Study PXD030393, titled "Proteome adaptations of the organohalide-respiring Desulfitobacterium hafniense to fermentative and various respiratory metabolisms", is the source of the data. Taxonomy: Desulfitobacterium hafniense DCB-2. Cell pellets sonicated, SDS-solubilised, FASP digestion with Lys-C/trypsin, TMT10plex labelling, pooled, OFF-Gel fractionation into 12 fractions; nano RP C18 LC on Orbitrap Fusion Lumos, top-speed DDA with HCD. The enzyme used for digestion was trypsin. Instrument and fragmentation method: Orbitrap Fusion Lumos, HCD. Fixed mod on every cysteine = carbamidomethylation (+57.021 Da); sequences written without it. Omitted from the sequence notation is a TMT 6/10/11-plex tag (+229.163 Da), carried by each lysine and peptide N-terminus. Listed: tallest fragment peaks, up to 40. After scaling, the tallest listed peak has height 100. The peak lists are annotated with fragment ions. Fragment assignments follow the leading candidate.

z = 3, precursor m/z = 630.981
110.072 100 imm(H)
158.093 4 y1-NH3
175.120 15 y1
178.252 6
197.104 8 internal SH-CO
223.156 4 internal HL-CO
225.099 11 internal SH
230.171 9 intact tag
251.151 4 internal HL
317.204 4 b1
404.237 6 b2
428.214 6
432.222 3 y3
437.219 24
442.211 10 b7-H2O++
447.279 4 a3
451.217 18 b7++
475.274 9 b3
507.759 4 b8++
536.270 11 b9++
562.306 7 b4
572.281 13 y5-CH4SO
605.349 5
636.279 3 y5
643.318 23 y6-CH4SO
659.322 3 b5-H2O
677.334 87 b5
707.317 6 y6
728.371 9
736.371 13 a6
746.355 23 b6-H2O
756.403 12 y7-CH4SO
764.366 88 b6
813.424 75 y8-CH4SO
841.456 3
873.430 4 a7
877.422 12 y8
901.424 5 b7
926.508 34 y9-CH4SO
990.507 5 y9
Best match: SSASDSHLGIAGM(+15.99)QER
Reliability: very strong
Mods: oxidation on M13; Chemical formula: C73[13C]4H128N23[15N]O29S; Matched intensity: 92%; Cleavages seen: 13 of 15; Protein: histidine kinase (Dhaf_1231, B8G173); Residues: 438-453